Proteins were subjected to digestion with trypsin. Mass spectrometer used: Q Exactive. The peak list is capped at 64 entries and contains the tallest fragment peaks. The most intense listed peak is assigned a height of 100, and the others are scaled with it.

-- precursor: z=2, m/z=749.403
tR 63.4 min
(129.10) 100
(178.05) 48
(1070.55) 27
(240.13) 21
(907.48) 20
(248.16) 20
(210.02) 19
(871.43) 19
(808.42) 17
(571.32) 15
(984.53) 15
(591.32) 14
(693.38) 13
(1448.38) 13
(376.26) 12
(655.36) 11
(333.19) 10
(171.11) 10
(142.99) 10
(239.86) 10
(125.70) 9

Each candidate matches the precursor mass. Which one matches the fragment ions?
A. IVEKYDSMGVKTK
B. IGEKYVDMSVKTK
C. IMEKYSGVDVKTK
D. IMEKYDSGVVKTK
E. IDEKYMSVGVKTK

It's B: IGEKYVDMSVKTK. Per candidate, the matched b and y ions number 2 for A, 7 for B, 2 for C, 2 for D and 2 for E.

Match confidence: 99%
Peaks accounted for: 129.10 -> y1-H2O | 1070.55 -> y9 | 907.48 -> y8 | 248.16 -> y2 | 808.42 -> y7 | 591.32 -> b5 | 376.26 -> y3 | 655.36 -> y11-H2O++ | 171.11 -> b2